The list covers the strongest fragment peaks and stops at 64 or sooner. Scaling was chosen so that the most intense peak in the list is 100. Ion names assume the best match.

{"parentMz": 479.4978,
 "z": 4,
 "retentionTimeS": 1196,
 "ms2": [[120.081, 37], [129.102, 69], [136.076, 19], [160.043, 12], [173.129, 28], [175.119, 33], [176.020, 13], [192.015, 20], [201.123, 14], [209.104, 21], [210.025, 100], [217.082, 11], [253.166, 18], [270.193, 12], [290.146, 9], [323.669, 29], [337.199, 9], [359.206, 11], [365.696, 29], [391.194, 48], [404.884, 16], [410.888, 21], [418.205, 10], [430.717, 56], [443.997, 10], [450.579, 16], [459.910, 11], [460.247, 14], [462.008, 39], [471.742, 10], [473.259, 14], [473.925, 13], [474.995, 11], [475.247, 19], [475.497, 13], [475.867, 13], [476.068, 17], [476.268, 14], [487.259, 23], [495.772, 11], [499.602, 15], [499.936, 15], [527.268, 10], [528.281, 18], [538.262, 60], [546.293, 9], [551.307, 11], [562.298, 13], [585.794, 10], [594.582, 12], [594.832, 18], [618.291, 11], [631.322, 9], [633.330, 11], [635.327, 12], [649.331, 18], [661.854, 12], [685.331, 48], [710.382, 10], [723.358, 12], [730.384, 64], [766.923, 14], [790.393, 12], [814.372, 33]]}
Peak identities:
175.12: y1
290.15: y2
391.19: y3
538.26: y4
685.33: y5
814.37: y6
471.74: y7(2+)
528.28: y8(2+)
585.79: y9(2+)
635.33: y10(2+)
209.10: b2
337.20: b3
323.67: b6(2+)
430.72: b8(2+)
487.26: b9(2+)
551.31: b10(2+)
410.89: b11(3+)
459.91: b12(3+)
475.00: p-H2O(4+)
120.08: F immonium
460.25: b12(3+) 13C
475.25: p-H2O(4+) 13C
475.50: p-H2O(4+) 13C2
ID: HAKPPDVDLKEFFTDR (0.99)
Mods: none
Precursor error: -0.8 ppm
Matched intensity: 41%
Cleavages seen: 12 of 15
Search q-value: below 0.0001
From protein: Calmegin (Clgn, P52194)
Residues: 209-224
Taxon: Mus musculus

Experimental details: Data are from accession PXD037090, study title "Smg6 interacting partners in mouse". Taxon: Mus musculus. Conditions of this sample: material: chromatoid body from testis; genotype: control (Smg6 floxed, Ngn3-Cre negative); extract: DDX4 immunoprecipitation (chromatoid body isolation). Protein digestion was performed with trypsin. How were the spectra acquired? On LTQ Orbitrap Elite, using HCD.